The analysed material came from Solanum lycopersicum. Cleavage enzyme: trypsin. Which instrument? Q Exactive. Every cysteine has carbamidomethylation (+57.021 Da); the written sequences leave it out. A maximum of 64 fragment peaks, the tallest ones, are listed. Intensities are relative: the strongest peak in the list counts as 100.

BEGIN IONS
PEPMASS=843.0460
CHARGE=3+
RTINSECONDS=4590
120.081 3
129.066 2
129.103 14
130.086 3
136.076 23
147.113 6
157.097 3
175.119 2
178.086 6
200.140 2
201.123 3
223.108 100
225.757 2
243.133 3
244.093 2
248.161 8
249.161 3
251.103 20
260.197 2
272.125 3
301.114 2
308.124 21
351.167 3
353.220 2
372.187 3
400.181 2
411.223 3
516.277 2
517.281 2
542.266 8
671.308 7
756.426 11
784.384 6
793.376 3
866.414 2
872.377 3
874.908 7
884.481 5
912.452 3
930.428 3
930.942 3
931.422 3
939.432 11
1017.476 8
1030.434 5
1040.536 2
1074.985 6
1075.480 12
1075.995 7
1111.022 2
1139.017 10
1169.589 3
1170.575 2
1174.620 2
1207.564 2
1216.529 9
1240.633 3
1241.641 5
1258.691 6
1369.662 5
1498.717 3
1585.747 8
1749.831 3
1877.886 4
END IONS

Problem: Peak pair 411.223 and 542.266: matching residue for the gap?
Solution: The gap is 131.043, which matches methionine (M), residue mass 131.040.

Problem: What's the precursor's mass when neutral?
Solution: Computed: 2526.116 Da. Method: (m/z − 1.00728) × 3.

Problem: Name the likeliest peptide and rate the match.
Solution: SYGADGVEYSEEAEKQIEMYTK, 0.99

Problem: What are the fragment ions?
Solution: 147.113 = y1, 248.161 = y2, 411.223 = y3, 542.266 = y4, 671.308 = y5, 912.452 = y7, 1169.589 = y9, 1240.633 = y10, 1369.662 = y11, 1498.717 = y12, 1585.747 = y13, 793.376 = y13^2, 874.908 = y14^2, 939.432 = y15^2, 1017.476 = y17^2, 1074.985 = y18^2, 1139.017 = y20^2, 251.103 = b2, 308.124 = b3, 872.377 = b16^2, 129.103 = y1-H2O, 130.086 = y1-NH3, 930.428 = y15-H2O^2, 223.108 = a2, 129.066 = internal GA, 157.097 = internal GV, 243.133 = internal IE, 244.093 = internal GAD, 272.125 = internal DGV, 301.114 = internal GADG, 136.076 = immonium Y, 1075.480 = y18^2+i

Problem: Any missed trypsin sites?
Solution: Count: 1. Location: after K15.

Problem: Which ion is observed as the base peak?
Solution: The annotation at m/z 223.108 is a2, which stands for the first 2 residues (SY), charge 1+, minus CO.

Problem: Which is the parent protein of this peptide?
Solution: Formate--tetrahydrofolate ligase (LOC101265950, A0A3Q7E824), residues 532 to 553.

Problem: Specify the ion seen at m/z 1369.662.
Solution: The m/z 1369.662 peak is y11, meaning the last 11 residues (EAEKQIEMYTK), charge 1+.